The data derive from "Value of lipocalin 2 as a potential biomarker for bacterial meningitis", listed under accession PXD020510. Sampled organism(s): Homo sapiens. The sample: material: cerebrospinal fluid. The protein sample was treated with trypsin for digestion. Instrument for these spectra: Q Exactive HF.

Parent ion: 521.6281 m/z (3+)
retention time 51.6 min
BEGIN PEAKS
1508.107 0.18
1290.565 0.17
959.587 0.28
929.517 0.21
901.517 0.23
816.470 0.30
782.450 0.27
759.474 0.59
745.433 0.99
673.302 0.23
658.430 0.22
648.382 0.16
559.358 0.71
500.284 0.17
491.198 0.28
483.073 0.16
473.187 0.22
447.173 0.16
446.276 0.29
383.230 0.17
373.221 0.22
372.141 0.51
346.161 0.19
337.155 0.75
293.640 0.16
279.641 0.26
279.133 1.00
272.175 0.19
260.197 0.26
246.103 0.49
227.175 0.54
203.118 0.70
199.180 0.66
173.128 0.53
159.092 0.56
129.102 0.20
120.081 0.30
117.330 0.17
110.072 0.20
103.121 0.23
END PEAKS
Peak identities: 110.072 imm(H), 129.102 y1-H2O, 159.092 imm(W), 246.103 b4^2+, 260.197 y2, 293.640 b5-H2O^2+, 337.155 b6-H2O^2+, 346.161 b6^2+, 372.141 b3-H2O, 446.276 y3, 473.187 b4-H2O, 491.198 b4, 500.284 internal TVLW, 559.358 y4, 658.430 y5, 673.302 b6-H2O, 759.474 y6, 959.587 y8
Proposed sequence: HDHTLSLTVLWLK - 99%
Mods: none
Formula: C73H115N19O19
Monoisotopic mass: 1561.8617 Da
Error: +0.5 ppm
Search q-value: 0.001
Protein: Neuronal cell adhesion molecule (NRCAM, Q92823)
Organism: Homo sapiens
Neutral mass: 1561.862 Da